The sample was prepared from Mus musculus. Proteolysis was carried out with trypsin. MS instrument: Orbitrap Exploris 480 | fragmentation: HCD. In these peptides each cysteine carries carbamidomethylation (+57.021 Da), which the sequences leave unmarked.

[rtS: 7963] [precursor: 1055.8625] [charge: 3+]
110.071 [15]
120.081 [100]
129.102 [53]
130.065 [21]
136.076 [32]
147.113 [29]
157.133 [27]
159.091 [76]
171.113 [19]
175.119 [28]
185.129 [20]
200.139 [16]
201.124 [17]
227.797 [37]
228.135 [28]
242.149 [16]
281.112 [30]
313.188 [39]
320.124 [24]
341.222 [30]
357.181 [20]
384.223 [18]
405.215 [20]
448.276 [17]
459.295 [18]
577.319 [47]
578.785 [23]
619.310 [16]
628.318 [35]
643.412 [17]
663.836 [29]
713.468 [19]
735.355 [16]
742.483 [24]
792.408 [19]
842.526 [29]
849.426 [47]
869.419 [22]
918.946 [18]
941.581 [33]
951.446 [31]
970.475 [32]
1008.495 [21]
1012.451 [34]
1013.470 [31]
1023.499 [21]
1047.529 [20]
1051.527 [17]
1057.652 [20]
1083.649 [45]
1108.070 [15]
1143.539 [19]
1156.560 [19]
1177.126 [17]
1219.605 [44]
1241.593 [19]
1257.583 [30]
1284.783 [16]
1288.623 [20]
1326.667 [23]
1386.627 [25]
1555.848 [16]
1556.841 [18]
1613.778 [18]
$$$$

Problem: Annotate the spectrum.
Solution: 147.113: y1; 448.276: y4; 577.319: y5; 792.408: y7; 849.426: y8; 1143.539: y10; 1257.583: y11; 1386.627: y12; 970.475: b8; 1156.560: b9; 578.785: b9++; 628.318: b10++; 1326.667: b11; 663.836: b11++; 129.102: y1-H2O; 619.310: b10-H2O++; 136.076: imm. Y; 159.091: imm. W

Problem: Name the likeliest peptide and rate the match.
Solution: EEQEKLNVWVALLNLENMYGSQESLTK
Posterior probability: 0.99

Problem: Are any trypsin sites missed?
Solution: 1 altogether: after K5.

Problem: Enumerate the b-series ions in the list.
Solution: b8, b9, b10 and b11.

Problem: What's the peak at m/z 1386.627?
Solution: m/z 1386.627, ion y12, the last 12 residues (ENMYGSQESLTK), charge 1+.